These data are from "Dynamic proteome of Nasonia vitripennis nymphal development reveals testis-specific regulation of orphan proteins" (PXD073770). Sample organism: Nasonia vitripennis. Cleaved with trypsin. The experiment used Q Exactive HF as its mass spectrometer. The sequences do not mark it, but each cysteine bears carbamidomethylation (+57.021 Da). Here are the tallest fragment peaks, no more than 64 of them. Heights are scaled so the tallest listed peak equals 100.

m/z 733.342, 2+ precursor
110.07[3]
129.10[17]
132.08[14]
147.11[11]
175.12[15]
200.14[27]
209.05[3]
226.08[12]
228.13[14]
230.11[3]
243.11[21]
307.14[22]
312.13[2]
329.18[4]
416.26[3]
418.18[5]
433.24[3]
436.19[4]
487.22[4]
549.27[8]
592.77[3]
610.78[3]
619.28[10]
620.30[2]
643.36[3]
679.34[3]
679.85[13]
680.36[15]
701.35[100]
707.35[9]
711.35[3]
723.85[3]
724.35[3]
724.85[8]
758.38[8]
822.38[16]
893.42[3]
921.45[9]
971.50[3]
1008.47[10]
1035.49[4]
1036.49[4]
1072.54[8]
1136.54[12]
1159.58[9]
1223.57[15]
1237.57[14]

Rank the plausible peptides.
1. NQSTNVDM(ox)SNAIR, 99%

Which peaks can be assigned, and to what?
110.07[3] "?"
129.10[17] "?"
132.08[14] "?"
147.11[11] "?"
175.12[15] "y1+"
200.14[27] "?"
209.05[3] "?"
226.08[12] "b2-NH3+"
228.13[14] "?"
230.11[3] "?"
243.11[21] "b2+"
307.14[22] "?"
312.13[2] "b3-H2O+"
329.18[4] "?"
416.26[3] "?"
418.18[5] "?"
433.24[3] "?"
436.19[4] "?"
487.22[4] "?"
549.27[8] "?"
592.77[3] "?"
610.78[3] "?"
619.28[10] "?"
620.30[2] "?"
643.36[3] "?"
679.34[3] "?"
679.85[13] "?"
680.36[15] "?"
701.35[100] "?"
707.35[9] "y6+"
711.35[3] "?"
723.85[3] "?"
724.35[3] "?"
724.85[8] "?"
758.38[8] "y7-CH4SO+"
822.38[16] "y7+"
893.42[3] "?"
921.45[9] "y8+"
971.50[3] "?"
1008.47[10] "?"
1035.49[4] "y9+"
1036.49[4] "y9+ isotope"
1072.54[8] "y10-CH4SO+"
1136.54[12] "y10+"
1159.58[9] "?"
1223.57[15] "y11+"
1237.57[14] "?"

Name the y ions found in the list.
y1, y6, y7, y8, y9, y10 and y11.